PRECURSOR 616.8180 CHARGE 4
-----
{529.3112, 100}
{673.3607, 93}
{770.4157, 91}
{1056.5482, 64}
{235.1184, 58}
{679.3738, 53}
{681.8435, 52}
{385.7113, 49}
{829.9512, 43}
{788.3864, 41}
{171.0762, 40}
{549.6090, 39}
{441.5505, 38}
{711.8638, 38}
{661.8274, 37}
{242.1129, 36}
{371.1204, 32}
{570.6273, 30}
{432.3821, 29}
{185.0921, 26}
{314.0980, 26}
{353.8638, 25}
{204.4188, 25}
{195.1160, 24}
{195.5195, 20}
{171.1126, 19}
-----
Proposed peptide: HPGAHQVSSLHGNVATTPGSPSLGR
P(correct): 60%
Marked peaks:
y5	529.3112
y7	673.3607
y8	770.4157
b2	235.1184
y8 2+	385.7113
b16-H2O 2+	788.3864
b13 3+	441.5505
b13 2+	661.8274
int. PGS	242.1129
int. SP	185.0921
int. VA	171.1126

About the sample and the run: Sample origin: Sus scrofa domesticus. Recorded for this sample: material: decellularized heart extracellular matrix hydrogel. The protease used was trypsin. Mass spectrometer: Q Exactive HF. Fragmentation method: HCD.